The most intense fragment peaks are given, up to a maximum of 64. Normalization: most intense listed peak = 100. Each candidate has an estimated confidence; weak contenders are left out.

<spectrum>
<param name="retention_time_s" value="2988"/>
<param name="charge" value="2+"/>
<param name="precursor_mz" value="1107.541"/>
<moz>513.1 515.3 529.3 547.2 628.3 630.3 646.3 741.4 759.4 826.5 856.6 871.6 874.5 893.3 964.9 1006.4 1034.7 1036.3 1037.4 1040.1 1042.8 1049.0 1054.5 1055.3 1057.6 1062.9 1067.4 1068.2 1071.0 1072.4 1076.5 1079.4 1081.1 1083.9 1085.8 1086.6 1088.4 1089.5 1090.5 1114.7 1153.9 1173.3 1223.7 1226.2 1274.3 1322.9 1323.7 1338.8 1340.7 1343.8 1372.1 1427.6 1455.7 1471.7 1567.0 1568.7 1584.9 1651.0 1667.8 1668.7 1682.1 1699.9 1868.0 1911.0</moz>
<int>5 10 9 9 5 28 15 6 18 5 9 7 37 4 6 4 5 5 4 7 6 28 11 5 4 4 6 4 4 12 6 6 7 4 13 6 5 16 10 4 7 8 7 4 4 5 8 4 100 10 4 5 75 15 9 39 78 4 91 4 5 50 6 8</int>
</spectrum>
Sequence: AFQTVVLDPEGDAQIDPNWV
Conf.: near certain
Molecular formula: C100H148N24O33
Calculated mass: 2213.0641 Da
Share of listed intensity explained: 71%
Cleavages seen: 11 of 19
Measured neutral mass: 2213.067 Da
Cleavage: one end was not made by the enzyme
Labelled peaks: 1340.7 = y12; 1667.8 = y15; 1584.9 = b15; 1455.7 = y13; 1699.9 = b16; 1568.7 = y14; 874.5 = b8; 630.3 = y5; 759.4 = b7; 1471.7 = b14; 646.3 = b6; 1343.8 = b13; 515.3 = y4; 547.2 = b5; 856.6 = b8-H2O; 529.3 = b5-H2O; 1911.0 = b18; 1323.7 = y12-NH3; 871.6 = y7; 1868.0 = y17; 741.4 = b7-H2O; 628.3 = b6-H2O; 1668.7 = y15 13C; 1057.6 = y9

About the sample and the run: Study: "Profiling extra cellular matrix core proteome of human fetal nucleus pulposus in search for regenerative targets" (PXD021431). Species: Homo sapiens. The sample: material: nucleus pulposus tissue; extract: total protein (RIPA and 2% SDS), SDS-PAGE pre-fractionated. Proteolysis: trypsin. Spectra were recorded on LTQ Orbitrap Velos using CID fragmentation. MS2 resolution: low (0.5 m/z tolerance).